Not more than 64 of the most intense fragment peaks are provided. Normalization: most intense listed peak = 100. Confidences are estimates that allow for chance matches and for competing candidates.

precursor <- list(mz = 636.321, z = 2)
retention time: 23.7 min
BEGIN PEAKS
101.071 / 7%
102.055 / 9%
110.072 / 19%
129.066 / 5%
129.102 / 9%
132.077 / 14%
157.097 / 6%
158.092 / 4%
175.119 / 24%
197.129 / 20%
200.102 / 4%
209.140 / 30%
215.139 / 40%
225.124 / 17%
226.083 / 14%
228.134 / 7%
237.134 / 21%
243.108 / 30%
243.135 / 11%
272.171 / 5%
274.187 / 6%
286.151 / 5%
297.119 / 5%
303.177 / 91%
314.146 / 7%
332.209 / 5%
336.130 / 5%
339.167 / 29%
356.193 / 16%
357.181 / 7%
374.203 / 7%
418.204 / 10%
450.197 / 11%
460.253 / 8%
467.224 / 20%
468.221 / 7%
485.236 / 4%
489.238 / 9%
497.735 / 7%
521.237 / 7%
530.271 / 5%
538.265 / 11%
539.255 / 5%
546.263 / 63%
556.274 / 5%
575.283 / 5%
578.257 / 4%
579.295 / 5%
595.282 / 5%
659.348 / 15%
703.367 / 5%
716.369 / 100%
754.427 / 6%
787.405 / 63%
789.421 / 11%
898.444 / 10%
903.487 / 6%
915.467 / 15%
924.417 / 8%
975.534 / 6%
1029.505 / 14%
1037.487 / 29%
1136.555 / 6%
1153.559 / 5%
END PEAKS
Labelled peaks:
175.12: y1 +R
303.18: y2 +Q
418.20: y3 +D
489.24: y4 +A
546.26: y5 +G
659.35: y6 +L
716.37: y7 +G
787.41: y8 +A
915.47: y9 +Q
1029.51: y10 +N
243.14: b2 +EL
357.18: b3 +N
485.24: b4 +Q
556.27: b5 +A
158.09: y1-NH3
286.15: y2-NH3
898.44: y9-NH3
225.12: b2-H2O
339.17: b3-H2O
467.22: b4-H2O
538.27: b5-H2O
595.28: b6-H2O
102.06: a1
215.14: a2
129.07: internal-AG
200.10: internal-QA
228.13: internal-LN
243.11: internal-NQ
314.15: internal-NQA
356.19: internal-LNQ
101.07: imm(Q)
Peptide: ELNQAGLGADQR [secure]
Mods: none
Elemental formula: C51H86N18O20
Calculated mass: 1270.6266 Da
Share of listed intensity explained: 68%
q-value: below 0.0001
Protein: UPF0182 protein FRAAL6027 (FRAAL6027, Q0RD23)
Location: 415-426
Species: Frankia alni
Residues whose order the peaks leave open: E1-L2

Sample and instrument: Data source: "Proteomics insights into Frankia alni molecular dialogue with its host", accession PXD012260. The sample is from Frankia alni ACN14a. The sample: strain: ACN14a. Enzymatic digestion was performed using trypsin. The mass spectrometer was Q Exactive.